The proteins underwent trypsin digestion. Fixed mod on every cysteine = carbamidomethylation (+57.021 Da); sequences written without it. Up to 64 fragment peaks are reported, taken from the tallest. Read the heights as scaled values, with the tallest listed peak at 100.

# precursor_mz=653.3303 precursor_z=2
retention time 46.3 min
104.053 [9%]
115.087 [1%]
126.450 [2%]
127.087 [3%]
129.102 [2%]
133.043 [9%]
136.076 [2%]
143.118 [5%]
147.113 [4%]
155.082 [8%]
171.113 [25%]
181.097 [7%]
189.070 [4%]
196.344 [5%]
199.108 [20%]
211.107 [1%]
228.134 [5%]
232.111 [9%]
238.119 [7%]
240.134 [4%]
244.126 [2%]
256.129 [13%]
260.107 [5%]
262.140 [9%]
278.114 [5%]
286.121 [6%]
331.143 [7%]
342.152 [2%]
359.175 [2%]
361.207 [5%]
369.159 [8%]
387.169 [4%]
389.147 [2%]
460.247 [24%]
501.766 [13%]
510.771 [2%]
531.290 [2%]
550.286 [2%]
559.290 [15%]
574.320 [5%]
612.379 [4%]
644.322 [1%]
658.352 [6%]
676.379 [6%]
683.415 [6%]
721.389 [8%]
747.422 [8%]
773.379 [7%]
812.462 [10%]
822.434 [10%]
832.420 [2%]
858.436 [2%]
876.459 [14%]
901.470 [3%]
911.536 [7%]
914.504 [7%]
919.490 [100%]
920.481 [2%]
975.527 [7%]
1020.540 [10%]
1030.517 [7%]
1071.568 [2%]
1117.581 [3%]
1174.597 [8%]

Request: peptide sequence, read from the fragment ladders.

The neutral mass of the precursor (m/z 653.3303, 2+) is 1304.646 Da.

Start at 19.018 (water plus a proton) and follow the y series from the C-terminus:
y1 147.113: +128.095 = K
y2 262.140: +115.027 = D
y3 361.207: +99.067 = V
y5 574.320: +213.113 = a gap that may be G + R, or N + V (this step gives no order)
y6 721.389: +147.069 = F
y7 822.434: +101.045 = T
y8 919.490: +97.056 = P
y9 1020.540: +101.050 = T
y10 1117.581: +97.041 = P
y11 1174.597: +57.016 = G
From the last y ion up to MH+: 131.06 = M

b-ion ladder, read starting at the N-terminus, from a single proton (1.007):
b2 189.070: +188.063 = a gap that may be G + M, or S + T (this step gives no order)
b3 286.121: +97.051 = P
b4 387.169: +101.048 = T

Result: MGPTPTF(213.113 Da)VDK, incomplete where a mass is shown.

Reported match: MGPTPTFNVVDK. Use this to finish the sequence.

NV weighs 213.111, for the gap of 213.113.
The peptide's calculated mass is 1304.643 Da.

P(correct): 99%
Peak identities: 104.05 immonium M | 127.09 GP-28 internal | 129.10 y1-18 | 147.11 y1 | 155.08 GP internal | 181.10 PT-18 internal | 189.07 b2 | 199.11 PT internal | 238.12 GPT-18 internal | 244.13 y2-18 | 256.13 GPT internal | 262.14 y2 | 286.12 b3 | 359.18 a4 | 361.21 y3 | 369.16 b4-18 | 387.17 b4 | 460.25 y8^2 | 501.77 y9-18^2 | 510.77 y9^2 | 550.29 y10-18^2 | 559.29 y10^2 | 574.32 y5 | 644.32 prec-18^2 | 658.35 PTFNVV internal | 721.39 y6 | 822.43 y7 | 901.47 y8-18 | 919.49 y8 | 1020.54 y9 | 1117.58 y10 | 1174.60 y11
Likely interfering peptide: AVCVEAGM(ox)IALR [z=2] - 171.11 b2 | 331.14 b3 | 676.38 y6 | 747.42 y7 | 876.46 y8 | 975.53 y9